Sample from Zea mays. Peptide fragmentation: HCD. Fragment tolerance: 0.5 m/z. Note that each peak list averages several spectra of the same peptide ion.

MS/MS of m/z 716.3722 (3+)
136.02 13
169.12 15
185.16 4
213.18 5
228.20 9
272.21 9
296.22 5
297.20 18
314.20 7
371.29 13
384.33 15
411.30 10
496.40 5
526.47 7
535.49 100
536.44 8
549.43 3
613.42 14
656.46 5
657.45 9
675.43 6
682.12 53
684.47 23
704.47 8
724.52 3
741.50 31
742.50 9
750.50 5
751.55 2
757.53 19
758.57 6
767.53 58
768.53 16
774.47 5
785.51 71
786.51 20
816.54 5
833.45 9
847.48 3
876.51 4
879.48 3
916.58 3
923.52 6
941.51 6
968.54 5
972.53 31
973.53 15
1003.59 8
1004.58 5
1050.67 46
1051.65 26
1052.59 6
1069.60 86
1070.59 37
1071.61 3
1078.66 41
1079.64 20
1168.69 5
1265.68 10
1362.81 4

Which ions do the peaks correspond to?
496.40  y4+
774.47  y6+
972.53  y8+
1069.60  y9+
535.49  y9++
1168.69  y10+
1265.68  y11+
1362.81  y12+
682.12  y12++
371.29  b3+
613.42  b5+
684.47  b6+
785.51  b7+
1078.66  b10+
526.47  y9-H2O++
384.33  b7-H2O++
941.51  b17-H2O++
228.20  a2+
656.46  a6+
757.53  a7+
767.53  b7-H2O+ or y14++
136.02  immonium Y
786.51  b7+ iso1
973.53  y8+ iso1
1070.59  y9+ iso1
1079.64  b10+ iso1

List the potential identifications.
RVDELATPPVPPTDYTFTK
Match probability: 99%
Lower-ranked matches: -

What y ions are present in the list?
y4, y6, y8, y9, y10, y11 and y12.

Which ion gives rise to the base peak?
The identity of the m/z 535.49 peak is y9++: the last 9 residues (PPTDYTFTK), charge 2+.